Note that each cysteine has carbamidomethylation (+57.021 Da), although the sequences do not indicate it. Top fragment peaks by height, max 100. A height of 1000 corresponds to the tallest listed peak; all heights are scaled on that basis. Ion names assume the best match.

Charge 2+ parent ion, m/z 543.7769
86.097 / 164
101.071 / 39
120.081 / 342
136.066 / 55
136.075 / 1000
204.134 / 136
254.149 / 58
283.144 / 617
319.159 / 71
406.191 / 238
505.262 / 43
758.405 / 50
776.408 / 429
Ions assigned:
y2 +GK	204.134
y3 +D	319.159
y4 +S	406.191
y5 +V	505.262
y8 +GTL	776.408
y8-18	758.405
a2	283.144
imm. L/I	86.097
imm. F	120.081
imm. Y	136.075
Call: YFGTLVSDGK
Assignment confidence: 99%
PTMs: none | Mass error: -0.1 ppm | Backbone bonds with an ion: 5 of 9 | From protein: Inositol polyphosphate multikinase (CHLRE_12g555450v5, A8IYR0) | Protein positions: 90-99 | Taxon: Chlamydomonas reinhardtii | Precursor neutral mass: 1085.539 Da | Order taken from the database: Y1-F2, G3-L5, G9-K10

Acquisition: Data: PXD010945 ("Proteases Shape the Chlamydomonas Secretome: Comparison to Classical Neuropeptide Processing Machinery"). In terms of species, the sample is from Chlamydomonas reinhardtii. Recorded for this sample: material: soluble secretome of mating gametes; extract: SDS-PAGE gel slice, tryptic digest. The enzyme used for digestion was trypsin. The instrument used was Orbitrap Fusion.